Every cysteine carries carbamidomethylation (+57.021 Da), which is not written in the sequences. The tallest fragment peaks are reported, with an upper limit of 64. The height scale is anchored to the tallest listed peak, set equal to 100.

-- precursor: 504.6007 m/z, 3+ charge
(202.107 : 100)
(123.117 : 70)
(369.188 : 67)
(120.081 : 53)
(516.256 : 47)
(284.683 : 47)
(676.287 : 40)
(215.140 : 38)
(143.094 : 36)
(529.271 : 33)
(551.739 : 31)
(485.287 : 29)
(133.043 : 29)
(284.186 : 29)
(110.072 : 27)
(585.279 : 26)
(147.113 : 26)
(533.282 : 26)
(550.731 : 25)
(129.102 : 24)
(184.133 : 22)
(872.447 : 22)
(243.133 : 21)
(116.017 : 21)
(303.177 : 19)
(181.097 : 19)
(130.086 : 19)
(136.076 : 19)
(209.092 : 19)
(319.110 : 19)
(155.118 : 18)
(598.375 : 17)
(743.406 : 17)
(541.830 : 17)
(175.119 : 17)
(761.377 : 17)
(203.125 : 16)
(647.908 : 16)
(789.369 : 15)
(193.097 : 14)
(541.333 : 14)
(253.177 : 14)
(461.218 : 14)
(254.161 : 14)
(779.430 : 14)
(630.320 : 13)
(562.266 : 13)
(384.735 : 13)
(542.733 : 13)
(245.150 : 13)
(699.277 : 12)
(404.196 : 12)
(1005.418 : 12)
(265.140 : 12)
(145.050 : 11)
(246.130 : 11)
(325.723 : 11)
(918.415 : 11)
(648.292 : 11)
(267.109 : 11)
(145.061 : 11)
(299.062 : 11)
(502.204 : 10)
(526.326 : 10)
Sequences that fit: {"IEFLHELTPEQR": "high, 99%"}
PTMs: none
Calculated mass: 1510.7780 Da
Matched intensity: 19%
Bond coverage: 7 of 11
Protein match: Cyclic nucleotide-binding protein (Esi_0075_0018, D7G6H5)
Species: Ectocarpus siliculosus
Neutral mass: 1510.780 Da
Residues whose order the peaks leave open: I1-E2, F3-H5, P9-E10
Fragment assignments:
ion	m/z
y1	175.119
y2	303.177
y4	529.271
y4 2+	265.140
y5	630.320
y6	743.406
y7	872.447
b2	243.133
a2	215.140
Imm-H	110.072
Imm-F	120.081

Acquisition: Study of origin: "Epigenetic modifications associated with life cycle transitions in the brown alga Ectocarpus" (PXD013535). Taxonomy: Ectocarpus siliculosus. Experimental condition: strain: Ec32; material: histones from isolated nuclei; extract: acid-extracted histones, SDS-PAGE gel band, protease digest. enzyme=trypsin. Fragment spectra were generated by HCD and measured on Q Exactive HF-X.